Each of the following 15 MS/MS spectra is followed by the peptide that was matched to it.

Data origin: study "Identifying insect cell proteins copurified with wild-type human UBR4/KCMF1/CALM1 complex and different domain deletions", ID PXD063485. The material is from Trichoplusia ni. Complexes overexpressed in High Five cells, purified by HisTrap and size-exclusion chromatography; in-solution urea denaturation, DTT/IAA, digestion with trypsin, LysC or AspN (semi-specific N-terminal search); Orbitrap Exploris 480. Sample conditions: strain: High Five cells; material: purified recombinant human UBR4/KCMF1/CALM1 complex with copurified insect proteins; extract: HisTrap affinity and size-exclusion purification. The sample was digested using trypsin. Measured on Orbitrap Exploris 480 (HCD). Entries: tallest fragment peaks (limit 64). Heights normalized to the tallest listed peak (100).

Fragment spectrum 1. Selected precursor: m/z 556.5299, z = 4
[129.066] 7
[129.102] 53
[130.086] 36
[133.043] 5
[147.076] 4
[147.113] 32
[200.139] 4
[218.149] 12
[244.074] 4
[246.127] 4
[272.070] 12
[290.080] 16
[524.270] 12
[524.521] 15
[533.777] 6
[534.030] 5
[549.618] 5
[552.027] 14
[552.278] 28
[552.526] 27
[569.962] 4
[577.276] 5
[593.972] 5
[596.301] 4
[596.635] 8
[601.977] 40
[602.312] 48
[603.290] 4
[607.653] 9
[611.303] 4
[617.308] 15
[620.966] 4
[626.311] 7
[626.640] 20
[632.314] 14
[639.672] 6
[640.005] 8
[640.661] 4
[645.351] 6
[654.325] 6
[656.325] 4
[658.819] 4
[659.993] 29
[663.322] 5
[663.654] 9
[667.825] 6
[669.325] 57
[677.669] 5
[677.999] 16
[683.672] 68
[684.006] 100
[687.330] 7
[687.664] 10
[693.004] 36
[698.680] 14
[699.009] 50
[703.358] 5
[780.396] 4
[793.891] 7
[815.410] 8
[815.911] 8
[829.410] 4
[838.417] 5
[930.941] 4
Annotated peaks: b17+++ (669.325); y1-H2O (129.102); b18+++ (693.004); y1-NH3 (130.086); y1 (147.113); prec-NH3++++ (552.278); prec-NH3++++ iso1 (552.526); b16+++ (626.640); b2 (290.080); y18++++ iso1 (524.521); prec-H2O++++ (552.027); b2-H2O (272.070); y18++++ (524.270); y2 (218.149); y16+++ (607.653); b14-NH3++ iso1 (815.911); b14-NH3++ (815.410); b11++ (667.825); y17+++ (645.351); b14+++ (549.618); immonium C(cam) (133.043); y5 (577.276); y2-H2O (200.139); b11-H2O++ (658.819); b16-NH3++ (930.941); y14-NH3++ (780.396)
Candidate peptides:
1. EC(cam)IPFRRFNGGVGRC(cam)AQAK - very likely, 90%
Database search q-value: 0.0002

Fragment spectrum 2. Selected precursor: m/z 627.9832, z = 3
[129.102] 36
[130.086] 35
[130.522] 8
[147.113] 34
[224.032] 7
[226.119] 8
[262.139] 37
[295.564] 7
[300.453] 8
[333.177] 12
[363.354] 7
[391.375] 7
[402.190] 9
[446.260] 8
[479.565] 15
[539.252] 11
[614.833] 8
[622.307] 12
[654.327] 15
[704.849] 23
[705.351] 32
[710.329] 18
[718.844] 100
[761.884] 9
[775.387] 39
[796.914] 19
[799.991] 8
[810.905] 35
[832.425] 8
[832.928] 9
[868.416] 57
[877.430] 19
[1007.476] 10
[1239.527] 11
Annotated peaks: b12++ (718.844); b15++ (868.416); b13++ (775.387); y2 (262.139); y1-H2O (129.102); y1-NH3 (130.086); b14++ (810.905); y1 (147.113); b12-NH3++ (710.329); b11++ (654.327); prec-NH3+++ (622.307); y3 (333.177); b4 (539.252); b3 (402.190); y11++ (614.833); y4 (446.260)
Candidate peptides:
1. MNRHDVNRAVNEIADK - near certain, 99%
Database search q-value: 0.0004

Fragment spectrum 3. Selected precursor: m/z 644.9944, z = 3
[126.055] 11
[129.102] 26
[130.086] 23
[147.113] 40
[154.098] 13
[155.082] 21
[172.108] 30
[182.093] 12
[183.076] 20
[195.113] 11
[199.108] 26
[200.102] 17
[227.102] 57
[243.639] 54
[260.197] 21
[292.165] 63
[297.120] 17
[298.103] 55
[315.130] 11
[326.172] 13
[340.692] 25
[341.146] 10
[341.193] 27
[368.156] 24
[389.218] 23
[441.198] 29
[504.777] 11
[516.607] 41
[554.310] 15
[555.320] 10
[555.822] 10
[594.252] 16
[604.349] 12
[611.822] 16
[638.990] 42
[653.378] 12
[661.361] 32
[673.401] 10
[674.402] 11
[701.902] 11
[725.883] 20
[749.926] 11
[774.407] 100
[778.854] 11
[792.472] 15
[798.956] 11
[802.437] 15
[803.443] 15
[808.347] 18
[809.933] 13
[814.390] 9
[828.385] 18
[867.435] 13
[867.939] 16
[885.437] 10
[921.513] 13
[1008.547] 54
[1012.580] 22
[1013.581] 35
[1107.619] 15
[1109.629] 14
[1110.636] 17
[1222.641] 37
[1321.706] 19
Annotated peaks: y14++ (774.407); internal PE (227.102); b3-NH3 (298.103); y9 (1008.547); prec-H2O+++ (638.990); y1 (147.113); y11 (1222.641); y12++ (661.361); a2 (172.108); internal PEVD (441.198); internal PE-CO (199.108); y1-H2O (129.102); b4-H2O (368.156); y1-NH3 (130.086); y2 (260.197); y13++ (725.883); b2-NH3 (183.076); y12 (1321.706); b8-H2O (808.347); b16-H2O++ (828.385); b2 (200.102); b3-H2O (297.120); b6-H2O (594.252); y11++ (611.822); y16++ iso1 (867.939); y10 (1107.619); y7 (792.472); y10++ (554.310); y15++ (809.933); y16++ (867.435); y8 (921.513); internal PEV (326.172); b2-H2O (182.093); y9++ (504.777); b15-H2O++ (778.854); b3 (315.130)
Candidate peptides:
1. QADAPEVDVSEGRYGVLK - near certain, 99%
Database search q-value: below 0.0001

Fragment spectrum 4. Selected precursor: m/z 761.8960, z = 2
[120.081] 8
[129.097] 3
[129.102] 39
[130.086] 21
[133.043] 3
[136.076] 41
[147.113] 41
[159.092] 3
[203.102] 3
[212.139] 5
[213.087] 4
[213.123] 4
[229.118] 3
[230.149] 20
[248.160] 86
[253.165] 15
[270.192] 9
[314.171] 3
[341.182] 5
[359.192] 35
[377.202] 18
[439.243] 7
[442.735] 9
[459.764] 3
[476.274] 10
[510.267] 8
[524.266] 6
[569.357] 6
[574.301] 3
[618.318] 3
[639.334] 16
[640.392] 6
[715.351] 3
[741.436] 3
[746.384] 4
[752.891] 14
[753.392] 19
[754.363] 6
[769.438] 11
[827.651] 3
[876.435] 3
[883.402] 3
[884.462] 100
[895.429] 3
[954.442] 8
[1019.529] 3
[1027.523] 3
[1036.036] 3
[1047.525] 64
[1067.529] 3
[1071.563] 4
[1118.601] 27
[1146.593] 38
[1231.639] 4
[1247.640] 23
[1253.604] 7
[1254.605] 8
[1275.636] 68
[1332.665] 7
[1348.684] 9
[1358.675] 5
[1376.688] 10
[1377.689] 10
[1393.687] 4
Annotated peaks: b7 (884.462); y2 (248.160); b10 (1275.636); b8 (1047.525); y1 (147.113); immonium Y (136.076); y1-H2O (129.102); b9 (1146.593); y3-H2O (359.192); a9 (1118.601); a10 (1247.640); y1-NH3 (130.086); y2-H2O (230.149); prec-NH3++ (753.392); y3 (377.202); y5 (639.334); b2-NH3 (253.165); prec-H2O++ (752.891); b6 (769.438); b11 iso1 (1377.689); b11 (1376.688); y4 (476.274); b7++ (442.735); b2 (270.192); a11 (1348.684); y8 (954.442); y10 iso1 (1254.605); y10 (1253.604); b3-NH3 (439.243); b8++ (524.266); b5 (640.392); b4 (569.357); y6 (754.363); b11-H2O (1358.675); internal VE (229.118); y9 (1067.529); a8 (1019.529); internal IAE (314.171); immonium W (159.092); y7 (883.402); a6 (741.436)
Candidate peptides:
1. IRWIAEDYVETK - near certain, 99%
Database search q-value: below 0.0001

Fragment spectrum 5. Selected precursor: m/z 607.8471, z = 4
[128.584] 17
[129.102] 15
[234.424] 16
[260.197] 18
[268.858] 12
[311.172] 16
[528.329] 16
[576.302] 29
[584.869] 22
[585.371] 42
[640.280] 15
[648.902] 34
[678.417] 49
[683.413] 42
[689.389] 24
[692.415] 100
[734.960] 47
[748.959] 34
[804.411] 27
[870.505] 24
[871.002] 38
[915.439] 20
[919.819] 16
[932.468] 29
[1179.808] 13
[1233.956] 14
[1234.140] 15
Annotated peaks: b12++ (692.415); b12-H2O++ (683.413); b15++ iso1 (871.002); b11++ (648.902); b13++ (748.959); y5 (576.302); y8 (932.468); y7 (804.411); b15++ (870.505); y6 (689.389); b10++ (584.869); y8-NH3 (915.439); y2 (260.197); b9++ (528.329); a2 (129.102)
Candidate peptides:
1. VGVNRLRFLIQSLQDLDSNLK - very likely, 90%
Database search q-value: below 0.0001

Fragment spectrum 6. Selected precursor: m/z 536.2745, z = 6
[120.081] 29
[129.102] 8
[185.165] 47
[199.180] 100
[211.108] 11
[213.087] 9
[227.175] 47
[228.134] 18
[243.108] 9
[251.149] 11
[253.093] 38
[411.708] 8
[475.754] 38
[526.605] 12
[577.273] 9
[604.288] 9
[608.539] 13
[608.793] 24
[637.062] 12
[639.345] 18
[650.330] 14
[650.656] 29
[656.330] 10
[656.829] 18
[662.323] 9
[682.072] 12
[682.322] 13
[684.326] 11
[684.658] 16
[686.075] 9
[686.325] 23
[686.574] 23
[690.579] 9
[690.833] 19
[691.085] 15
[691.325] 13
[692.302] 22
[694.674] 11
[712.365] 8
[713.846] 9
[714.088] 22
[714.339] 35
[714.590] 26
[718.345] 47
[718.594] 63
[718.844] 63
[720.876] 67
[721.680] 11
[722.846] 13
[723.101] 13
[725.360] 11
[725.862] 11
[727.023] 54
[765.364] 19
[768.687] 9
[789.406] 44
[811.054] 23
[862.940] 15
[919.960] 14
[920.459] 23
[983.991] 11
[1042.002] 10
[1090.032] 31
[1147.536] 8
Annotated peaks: a2 (199.180); y11++ (720.876); y17+++ (727.023); b2 (227.175); y12++ (789.406); y7++ (475.754); internal HD (253.093); y17++ (1090.032); immonium F (120.081); y19+++ (811.054); y14++ iso1 (920.459); y18+++ (765.364); y10++ (639.345); internal VQ (228.134); y13++ (862.940); y14++ (919.960); y12+++ (526.605); y15++ (983.991); y16+++ (694.674); internal LH (251.149); y15+++ (656.330); internal QN (243.108); internal DP (213.087); y1-H2O (129.102); y18++ (1147.536); y11-NH3++ (712.365)
Candidate peptides:
1. ILVQNTLHDPDQNFHYVIDC(cam)TRRVMK - near certain, 99%
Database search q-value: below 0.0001

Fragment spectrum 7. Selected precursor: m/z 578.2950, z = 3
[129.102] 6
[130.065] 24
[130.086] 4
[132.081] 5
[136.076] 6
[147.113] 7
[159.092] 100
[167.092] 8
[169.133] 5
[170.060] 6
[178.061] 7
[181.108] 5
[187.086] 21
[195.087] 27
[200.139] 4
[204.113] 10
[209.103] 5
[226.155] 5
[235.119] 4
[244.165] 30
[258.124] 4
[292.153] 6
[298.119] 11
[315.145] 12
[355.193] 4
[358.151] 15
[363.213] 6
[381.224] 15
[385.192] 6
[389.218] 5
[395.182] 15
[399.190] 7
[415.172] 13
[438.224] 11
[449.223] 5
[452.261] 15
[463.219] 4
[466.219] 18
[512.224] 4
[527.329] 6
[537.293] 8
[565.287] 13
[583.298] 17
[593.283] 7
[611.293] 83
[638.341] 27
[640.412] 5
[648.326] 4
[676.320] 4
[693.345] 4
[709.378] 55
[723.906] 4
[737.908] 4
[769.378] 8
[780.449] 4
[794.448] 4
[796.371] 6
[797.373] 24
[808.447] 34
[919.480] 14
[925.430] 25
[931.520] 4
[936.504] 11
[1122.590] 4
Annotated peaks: immonium W (159.092); b6 (611.293); y6 (709.378); y7 (808.447); y2 (244.165); y5 (638.341); b2 (195.087); b8 (925.430); b7 (797.373); internal AWAH (466.219); a6 (583.298); internal WAH (395.182); y3 (381.224); y4 (452.261); b3 (358.151); y8-NH3 (919.480); b4 (415.172); internal WQ (315.145); y8 (936.504); a2 (167.092); a7 (769.378); y1 (147.113); b7++ (399.190); b6-H2O (593.283); immonium Y (136.076); y3-H2O (363.213); y1-H2O (129.102); internal AH-CO (181.108); y2-H2O (226.155); internal AH (209.103); y9 (1122.590); b8++ (463.219); internal HP (235.119); y6++ (355.193); b5 (512.224); y1-NH3 (130.086); internal AW (258.124)
Candidate peptides:
1. GHYGPVWQVAWAHPK - near certain, 99%
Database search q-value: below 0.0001

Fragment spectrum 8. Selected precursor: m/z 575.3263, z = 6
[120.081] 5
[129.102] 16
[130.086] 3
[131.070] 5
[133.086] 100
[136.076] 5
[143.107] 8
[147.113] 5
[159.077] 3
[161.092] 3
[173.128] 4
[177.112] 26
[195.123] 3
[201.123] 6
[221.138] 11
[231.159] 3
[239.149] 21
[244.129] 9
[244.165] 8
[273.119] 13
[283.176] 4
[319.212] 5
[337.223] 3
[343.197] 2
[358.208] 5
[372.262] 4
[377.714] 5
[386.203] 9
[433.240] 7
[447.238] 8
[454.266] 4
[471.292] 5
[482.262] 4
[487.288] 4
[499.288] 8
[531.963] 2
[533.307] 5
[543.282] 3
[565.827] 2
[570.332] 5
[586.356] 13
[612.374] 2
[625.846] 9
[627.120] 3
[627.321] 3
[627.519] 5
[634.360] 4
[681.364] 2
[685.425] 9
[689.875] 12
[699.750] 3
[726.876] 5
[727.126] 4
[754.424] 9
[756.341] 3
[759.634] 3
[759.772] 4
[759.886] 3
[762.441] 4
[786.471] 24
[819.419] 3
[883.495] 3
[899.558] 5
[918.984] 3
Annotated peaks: y7 (786.471); y1-H2O (129.102); b3 (273.119); y5 (586.356); y6 (685.425); b4 (386.203); internal SGV (244.129); y2 (244.165); b5 (499.288); a4 (358.208); y1 (147.113); y8 (899.558); a5 (471.292); y3 (372.262); b5-NH3 (482.262); y21+++ (759.772); y14++ (762.441); y4 (487.288); b2 (159.077); y1-NH3 (130.086); internal KVD (343.197); b6 (612.374)
Candidate peptides:
1. TGNLLLTSGVVDPRTGKVDPTLGQQITVVDKPK - very likely, 90%
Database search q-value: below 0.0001

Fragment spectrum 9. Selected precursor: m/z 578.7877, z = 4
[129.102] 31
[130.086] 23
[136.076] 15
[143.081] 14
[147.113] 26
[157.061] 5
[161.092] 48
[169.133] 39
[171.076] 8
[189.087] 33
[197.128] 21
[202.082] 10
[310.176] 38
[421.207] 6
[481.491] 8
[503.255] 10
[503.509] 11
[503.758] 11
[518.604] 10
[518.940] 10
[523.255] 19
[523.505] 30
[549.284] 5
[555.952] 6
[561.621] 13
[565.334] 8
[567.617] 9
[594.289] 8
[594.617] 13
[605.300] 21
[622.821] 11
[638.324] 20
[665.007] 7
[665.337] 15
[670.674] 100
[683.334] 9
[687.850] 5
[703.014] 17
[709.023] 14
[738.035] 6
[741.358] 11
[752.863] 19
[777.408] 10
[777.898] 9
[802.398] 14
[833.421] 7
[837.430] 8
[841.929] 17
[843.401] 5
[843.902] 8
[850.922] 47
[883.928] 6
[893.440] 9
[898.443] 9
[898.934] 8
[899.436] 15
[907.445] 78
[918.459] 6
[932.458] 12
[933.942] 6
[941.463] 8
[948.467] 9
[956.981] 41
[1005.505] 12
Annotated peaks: y17+++ (670.674); y15++ (907.445); a2 (161.092); y16++ (956.981); internal PV-CO (169.133); y2 (310.176); b2 (189.087); y1-H2O (129.102); y1 (147.113); y1-NH3 (130.086); y15+++ (605.300); internal PV (197.128); y16+++ (638.324); y14++ (841.929); immonium Y (136.076); y15-NH3++ iso1 (899.436); y14+++ (561.621); y17++ (1005.505); y17++++ iso1 (503.509); y17++++ iso2 (503.758); y13+++ iso1 (518.940); y17++++ (503.255); internal SN (202.082); y13++ (777.408); y13+++ (518.604); y15-H2O++ (898.443); y16-NH3++ (948.467); y15-NH3++ (898.934); b2-H2O (171.076); y14-NH3++ (833.421); y3-H2O (421.207); y9++ (549.284)
Candidate peptides:
1. TSNPVMENRVSSTNRTVEYK - very likely, 90%
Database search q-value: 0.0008

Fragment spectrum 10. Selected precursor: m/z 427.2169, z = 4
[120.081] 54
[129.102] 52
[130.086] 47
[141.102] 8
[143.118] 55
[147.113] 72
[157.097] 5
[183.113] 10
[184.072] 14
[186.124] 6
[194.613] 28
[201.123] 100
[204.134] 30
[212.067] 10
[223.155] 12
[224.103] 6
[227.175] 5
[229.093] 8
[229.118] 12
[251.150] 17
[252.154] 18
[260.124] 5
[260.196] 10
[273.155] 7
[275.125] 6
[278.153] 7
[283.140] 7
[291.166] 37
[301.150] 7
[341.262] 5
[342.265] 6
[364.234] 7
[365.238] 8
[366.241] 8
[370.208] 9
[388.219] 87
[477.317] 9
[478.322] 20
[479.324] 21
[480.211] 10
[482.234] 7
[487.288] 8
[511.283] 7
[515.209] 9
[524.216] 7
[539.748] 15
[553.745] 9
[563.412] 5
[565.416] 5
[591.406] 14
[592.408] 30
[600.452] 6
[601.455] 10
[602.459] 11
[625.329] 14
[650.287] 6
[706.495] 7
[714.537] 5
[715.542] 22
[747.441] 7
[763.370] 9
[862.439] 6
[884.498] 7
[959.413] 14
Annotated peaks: a2 (201.123); y4 (388.219); y1 (147.113); immonium F (120.081); y1-H2O (129.102); y1-NH3 (130.086); y3 (291.166); y2 (204.134); y4++ (194.613); b8 (959.413); y11++ (625.329); b2 (229.118); b8++ (480.211); b9++ (553.745); y4-H2O (370.208); internal PMHHFL (763.370); y5 (487.288); internal NN (229.093); y3-H2O (273.155); y8 (884.498); y9++ (511.283); y7 (747.441); internal PMHHF (650.287); internal HH (275.125); y2-H2O (186.124)
Candidate peptides:
1. DLNNPMHHFLVPSGK - near certain, 99%
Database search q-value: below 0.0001

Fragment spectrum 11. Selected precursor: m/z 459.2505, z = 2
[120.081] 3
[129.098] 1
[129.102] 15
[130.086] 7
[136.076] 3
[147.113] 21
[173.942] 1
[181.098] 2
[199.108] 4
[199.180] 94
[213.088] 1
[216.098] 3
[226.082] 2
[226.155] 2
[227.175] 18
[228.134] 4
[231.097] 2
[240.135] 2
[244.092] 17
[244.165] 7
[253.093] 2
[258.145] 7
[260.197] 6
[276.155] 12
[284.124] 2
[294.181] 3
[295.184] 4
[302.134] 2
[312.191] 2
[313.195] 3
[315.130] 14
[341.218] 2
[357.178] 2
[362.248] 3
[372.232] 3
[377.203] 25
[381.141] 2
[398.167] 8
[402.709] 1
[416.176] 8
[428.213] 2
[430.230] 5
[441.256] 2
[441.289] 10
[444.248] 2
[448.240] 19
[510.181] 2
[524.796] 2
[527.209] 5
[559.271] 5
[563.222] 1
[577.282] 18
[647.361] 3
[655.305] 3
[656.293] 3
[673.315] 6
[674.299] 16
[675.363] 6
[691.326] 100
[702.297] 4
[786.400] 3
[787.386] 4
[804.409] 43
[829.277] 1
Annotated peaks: y6 (691.326); a2 (199.180); y7 (804.409); y3 (377.203); y1 (147.113); y4 (448.240); y5 (577.282); b2 (227.175); internal NE (244.092); y6-NH3 (674.299); y1-H2O (129.102); internal NEA (315.130); y2 (276.155); internal NEAT (416.176); y1-NH3 (130.086); y2-H2O (258.145); y6-H2O (673.315); y5-H2O (559.271); y4-H2O (430.230); y7-NH3 (787.386); internal LN (228.134); y7-H2O (786.400); internal NE-CO (216.098); internal LNE (357.178); b3 (341.218); internal TE (231.097); internal NE-H2O (226.082); internal LNEA (428.213); internal EAT (302.134); internal EAT-H2O (284.124); y7++ (402.709); internal TE-H2O (213.088)
Candidate peptides:
1. LLNEATEK - near certain, 99%
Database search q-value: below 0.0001

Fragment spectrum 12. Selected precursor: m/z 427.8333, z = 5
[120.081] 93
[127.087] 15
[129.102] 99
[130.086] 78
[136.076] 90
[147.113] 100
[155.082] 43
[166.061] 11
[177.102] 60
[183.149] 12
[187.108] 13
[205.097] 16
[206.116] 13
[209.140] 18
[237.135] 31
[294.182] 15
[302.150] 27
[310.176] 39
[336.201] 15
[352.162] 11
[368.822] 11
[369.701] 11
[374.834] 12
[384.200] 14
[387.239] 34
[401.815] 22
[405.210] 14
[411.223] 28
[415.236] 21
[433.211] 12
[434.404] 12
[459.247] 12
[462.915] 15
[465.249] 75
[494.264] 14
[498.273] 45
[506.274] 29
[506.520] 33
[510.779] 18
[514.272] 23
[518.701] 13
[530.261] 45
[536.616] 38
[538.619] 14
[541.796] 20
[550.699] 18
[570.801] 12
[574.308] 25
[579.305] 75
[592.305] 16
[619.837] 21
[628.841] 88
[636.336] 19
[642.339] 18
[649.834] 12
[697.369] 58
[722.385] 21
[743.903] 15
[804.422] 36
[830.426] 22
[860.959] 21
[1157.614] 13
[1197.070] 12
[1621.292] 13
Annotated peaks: y1 (147.113); y1-H2O (129.102); immonium F (120.081); immonium Y (136.076); y11++ (628.841); y1-NH3 (130.086); y12+++ (465.249); y10++ (579.305); internal GF-CO (177.102); y12++ (697.369); internal PGFID (530.261); y13+++ (498.273); internal PG (155.082); y2 (310.176); y14+++ (536.616); y14++ (804.422); a4 (387.239); internal VH (237.135); y3 (411.223); internal PGF (302.150); y15+++ (574.308); y11-H2O++ (619.837); b4 (415.236); y15++ (860.959); y6 (636.336); internal VH-CO (209.140); y9++ (510.779); y17+++ (642.339); internal GF (205.097); internal PG-CO (127.087); internal VHV (336.201); y10 (1157.614); y3++ (206.116); internal GFID (433.211); y10-NH3++ (570.801); a2 (183.149); internal DVH (352.162)
Candidate peptides:
1. LPGFIDVHVHVREPGATYK - near certain, 99%
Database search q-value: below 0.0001

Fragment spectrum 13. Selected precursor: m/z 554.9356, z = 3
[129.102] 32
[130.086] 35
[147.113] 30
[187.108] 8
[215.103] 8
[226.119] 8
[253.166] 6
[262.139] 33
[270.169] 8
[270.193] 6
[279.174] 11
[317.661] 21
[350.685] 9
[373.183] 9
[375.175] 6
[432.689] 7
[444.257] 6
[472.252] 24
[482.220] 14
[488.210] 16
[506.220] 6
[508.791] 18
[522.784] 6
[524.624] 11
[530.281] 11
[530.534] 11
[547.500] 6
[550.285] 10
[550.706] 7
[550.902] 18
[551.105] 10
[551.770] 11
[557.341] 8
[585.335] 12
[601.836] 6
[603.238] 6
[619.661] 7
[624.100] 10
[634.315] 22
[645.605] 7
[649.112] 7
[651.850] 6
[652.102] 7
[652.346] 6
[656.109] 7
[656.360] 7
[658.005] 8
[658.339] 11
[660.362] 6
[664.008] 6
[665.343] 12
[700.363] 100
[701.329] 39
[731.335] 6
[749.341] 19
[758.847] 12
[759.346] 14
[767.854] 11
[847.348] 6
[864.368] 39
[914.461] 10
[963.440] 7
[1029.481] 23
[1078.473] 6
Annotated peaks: b6 (700.363); b12++ (701.329); y7 (864.368); y1-NH3 (130.086); y2 (262.139); y1-H2O (129.102); y1 (147.113); b4 (472.252); b9 (1029.481); y5 (634.315); y5++ (317.661); y6 (749.341); internal DDTR (488.210); y8++ (482.220); b13++ iso1 (759.346); b13++ (758.847); b5 (585.335); b8 (914.461); internal DTR (373.183); b6++ (350.685); internal DV-CO (187.108); a5 (557.341); internal DV (215.103); y8 (963.440); y7++ (432.689); y6++ (375.175); y9 (1078.473); b2-NH3 (253.166); y6-H2O (731.335); y7-NH3 (847.348); b2 (270.193); a4 (444.257)
Candidate peptides:
1. LRDSIDVDDTRDDK - near certain, 99%
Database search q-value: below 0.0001

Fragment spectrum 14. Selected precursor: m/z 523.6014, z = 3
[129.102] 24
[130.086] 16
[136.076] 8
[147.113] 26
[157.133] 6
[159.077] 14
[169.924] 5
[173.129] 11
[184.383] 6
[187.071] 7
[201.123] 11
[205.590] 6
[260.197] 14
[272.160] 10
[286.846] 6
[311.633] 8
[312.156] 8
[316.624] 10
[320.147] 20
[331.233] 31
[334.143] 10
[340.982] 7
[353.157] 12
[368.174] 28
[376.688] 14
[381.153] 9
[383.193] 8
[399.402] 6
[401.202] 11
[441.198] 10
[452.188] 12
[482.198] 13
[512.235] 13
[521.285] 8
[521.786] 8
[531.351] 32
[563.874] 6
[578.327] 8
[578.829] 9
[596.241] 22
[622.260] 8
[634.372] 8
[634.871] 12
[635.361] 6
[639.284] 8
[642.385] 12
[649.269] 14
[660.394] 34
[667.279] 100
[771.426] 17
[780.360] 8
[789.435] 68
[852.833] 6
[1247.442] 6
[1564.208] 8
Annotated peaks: b6 (667.279); y7 (789.435); y6 (660.394); y5 (531.351); y3 (331.233); y1 (147.113); y1-H2O (129.102); b5 (596.241); y7-H2O (771.426); y1-NH3 (130.086); y2 (260.197); b6-H2O (649.269); b4 (482.198); y6-H2O (642.385); b3 (353.157); internal HENA (452.188); internal ESLA (401.202); internal SL (201.123); internal SL-CO (173.129); internal SLA (272.160); b6++ (334.143); internal HEN (381.153); b7 (780.360); a6 (639.284)
Candidate peptides:
1. SQHENALEESLALK - near certain, 99%
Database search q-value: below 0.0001

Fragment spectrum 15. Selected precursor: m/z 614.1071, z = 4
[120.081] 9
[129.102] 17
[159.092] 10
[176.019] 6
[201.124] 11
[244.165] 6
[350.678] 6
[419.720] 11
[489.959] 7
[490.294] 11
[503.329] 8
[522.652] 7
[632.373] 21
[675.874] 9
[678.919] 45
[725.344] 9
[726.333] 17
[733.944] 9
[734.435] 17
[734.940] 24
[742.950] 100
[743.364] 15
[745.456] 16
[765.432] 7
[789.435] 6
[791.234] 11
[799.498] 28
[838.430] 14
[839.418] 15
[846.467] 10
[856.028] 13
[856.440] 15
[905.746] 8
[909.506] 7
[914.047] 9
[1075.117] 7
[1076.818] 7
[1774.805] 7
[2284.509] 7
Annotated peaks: y12++ (742.950); y11++ (678.919); y13++ (799.498); y12-NH3++ iso1 (734.940); y5 (632.373); y1-H2O (129.102); b6-NH3 (726.333); y12-NH3++ (734.435); y6 (745.456); b7 (856.440); b7-NH3 (839.418); b6 (743.364); b7-H2O (838.430); y14++ (856.028); b7-H2O++ (419.720); b14-NH3++ (846.467); b6-H2O (725.344); y12-H2O++ (733.944); b2-H2O++ (120.081); y4 (503.329); b13-H2O++ (789.435)
Candidate peptides:
1. QKEELDLLQQLRTIIESRLK - very likely, 90%
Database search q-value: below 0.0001